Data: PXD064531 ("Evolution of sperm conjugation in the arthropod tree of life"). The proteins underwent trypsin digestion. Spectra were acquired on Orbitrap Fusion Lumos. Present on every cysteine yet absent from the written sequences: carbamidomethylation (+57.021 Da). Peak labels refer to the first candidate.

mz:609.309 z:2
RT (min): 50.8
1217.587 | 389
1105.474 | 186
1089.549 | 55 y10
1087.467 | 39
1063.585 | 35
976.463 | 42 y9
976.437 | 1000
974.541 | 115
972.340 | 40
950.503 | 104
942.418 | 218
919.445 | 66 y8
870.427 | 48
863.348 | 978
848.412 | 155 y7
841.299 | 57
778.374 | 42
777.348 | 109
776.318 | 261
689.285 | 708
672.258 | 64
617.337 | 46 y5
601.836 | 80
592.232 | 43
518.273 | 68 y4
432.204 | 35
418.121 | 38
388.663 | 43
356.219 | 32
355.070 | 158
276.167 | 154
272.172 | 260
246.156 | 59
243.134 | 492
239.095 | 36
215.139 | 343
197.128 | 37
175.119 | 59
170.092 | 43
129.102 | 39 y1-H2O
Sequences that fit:
1) GALGAACVSHFK [90%]
Calculated monoisotopic mass: 1216.6023 Da | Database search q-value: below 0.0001 | Protein: Dihydropteridine reductase (g.10888, A0A1B6F143) | Protein positions: 14-25 | Measured neutral mass: 1216.603 Da | Order not shown by the fragments: G1-A2, A6-C7, S9-K12